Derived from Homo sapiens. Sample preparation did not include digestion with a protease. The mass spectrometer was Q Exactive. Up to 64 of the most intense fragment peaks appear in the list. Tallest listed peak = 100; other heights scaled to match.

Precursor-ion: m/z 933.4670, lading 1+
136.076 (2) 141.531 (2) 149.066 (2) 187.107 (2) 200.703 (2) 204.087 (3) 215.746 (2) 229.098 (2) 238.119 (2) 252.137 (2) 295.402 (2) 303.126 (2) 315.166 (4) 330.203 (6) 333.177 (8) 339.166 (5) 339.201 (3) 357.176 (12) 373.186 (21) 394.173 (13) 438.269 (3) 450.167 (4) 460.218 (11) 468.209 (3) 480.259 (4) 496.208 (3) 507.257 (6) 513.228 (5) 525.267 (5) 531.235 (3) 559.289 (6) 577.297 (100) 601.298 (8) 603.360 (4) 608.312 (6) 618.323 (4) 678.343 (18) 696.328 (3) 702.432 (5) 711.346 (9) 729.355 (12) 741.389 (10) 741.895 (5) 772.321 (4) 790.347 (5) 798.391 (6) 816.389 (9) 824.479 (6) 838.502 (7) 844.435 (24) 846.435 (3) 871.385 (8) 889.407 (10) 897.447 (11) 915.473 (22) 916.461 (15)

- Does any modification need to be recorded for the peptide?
  No, there is none to report.

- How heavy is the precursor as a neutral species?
  Result 932.460 Da; calc: (m/z − 1.00728) × 1.

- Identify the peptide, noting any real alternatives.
  SPATPFQSV
Assignment confidence: 99%

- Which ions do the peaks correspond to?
  333.177 → y3
577.297 → y5
678.343 → y6
846.435 → y8
357.176 → b4
601.298 → b6
729.355 → b7
816.389 → b8
187.107 → y2-18
315.166 → y3-18
559.289 → y5-18
339.166 → b4-18
711.346 → b7-18
373.186 → internal PFQ
460.218 → internal PFQS

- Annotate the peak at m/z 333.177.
  Ion y3 is the peak at m/z 333.177: the last 3 residues (QSV), charge 1+.

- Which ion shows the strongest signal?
  At m/z 577.297 the ion is y5, which denotes the last 5 residues (PFQSV), charge 1+.

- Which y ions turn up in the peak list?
  y3, y5, y6 and y8.